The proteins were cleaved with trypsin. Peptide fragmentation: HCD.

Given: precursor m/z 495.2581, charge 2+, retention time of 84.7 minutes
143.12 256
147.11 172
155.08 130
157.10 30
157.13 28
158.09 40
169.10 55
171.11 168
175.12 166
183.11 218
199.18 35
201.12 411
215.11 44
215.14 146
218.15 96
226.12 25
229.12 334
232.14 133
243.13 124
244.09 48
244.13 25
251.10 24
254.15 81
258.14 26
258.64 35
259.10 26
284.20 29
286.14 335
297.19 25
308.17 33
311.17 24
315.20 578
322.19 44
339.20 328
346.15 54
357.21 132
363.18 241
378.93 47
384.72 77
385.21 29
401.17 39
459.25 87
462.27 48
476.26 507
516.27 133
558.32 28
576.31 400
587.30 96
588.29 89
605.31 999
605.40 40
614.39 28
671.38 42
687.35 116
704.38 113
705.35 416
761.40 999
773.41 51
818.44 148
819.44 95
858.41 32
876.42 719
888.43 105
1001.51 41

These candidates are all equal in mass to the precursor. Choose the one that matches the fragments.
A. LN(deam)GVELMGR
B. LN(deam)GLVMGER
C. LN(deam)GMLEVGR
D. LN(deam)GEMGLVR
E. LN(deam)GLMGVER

A; LN(deam)GVELMGR.

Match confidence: secure
Labelled peaks: {"761.40": "y7", "605.31": "y5", "876.42": "y8", "476.26": "y4", "201.12": "a2", "286.14": "b3", "229.12": "b2", "363.18": "y3", "175.12": "y1", "215.14": "internal EL-CO", "232.14": "y2", "357.21": "a4", "243.13": "internal EL", "687.35": "y6-NH3", "704.38": "y6", "587.30": "y5-H2O", "346.15": "y3-NH3", "215.11": "y2-NH3", "158.09": "y1-NH3", "401.17": "internal N(deam)GVE", "858.41": "y8-H2O", "157.10": "internal GV", "385.21": "b4", "258.14": "a3"}